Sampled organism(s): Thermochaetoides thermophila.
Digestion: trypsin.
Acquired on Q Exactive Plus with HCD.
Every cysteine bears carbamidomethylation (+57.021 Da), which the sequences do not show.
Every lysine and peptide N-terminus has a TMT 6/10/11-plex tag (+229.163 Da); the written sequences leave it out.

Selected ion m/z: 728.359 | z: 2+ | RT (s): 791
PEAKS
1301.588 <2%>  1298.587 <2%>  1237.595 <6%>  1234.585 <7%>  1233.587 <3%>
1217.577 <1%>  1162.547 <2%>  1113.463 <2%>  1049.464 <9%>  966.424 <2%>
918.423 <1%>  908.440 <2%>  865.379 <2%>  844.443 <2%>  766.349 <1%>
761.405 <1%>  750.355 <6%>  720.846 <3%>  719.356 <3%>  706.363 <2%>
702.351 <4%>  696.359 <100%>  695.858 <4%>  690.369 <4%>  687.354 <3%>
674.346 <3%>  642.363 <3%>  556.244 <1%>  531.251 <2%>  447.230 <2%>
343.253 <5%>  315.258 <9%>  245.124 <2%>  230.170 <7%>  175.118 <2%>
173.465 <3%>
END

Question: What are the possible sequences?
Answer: IM(ox)TDAMTGQSR
Match probability: 90%
Could also be: IMTDAM(ox)TGQSR - 10%

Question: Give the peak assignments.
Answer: prec-64(2+) 696.359 | a1 315.258 | y10-64 1049.464 | tag ion 230.170 | y7 750.355 | b1 343.253 | b4-64 642.363 | prec-18(2+) 719.356 | y8 865.379 | y1 175.118 | b6-64 844.443 | y4 447.230 | y10 1113.463 | b4 706.363 | y2-17 245.124 | y5-17 531.251 | b6 908.440 | y9 966.424

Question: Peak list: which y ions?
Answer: y1, y4, y7, y8, y9 and y10.

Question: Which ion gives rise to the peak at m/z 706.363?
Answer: The peak at m/z 706.363 is b4: the first 4 residues (IMTD), charge 1+.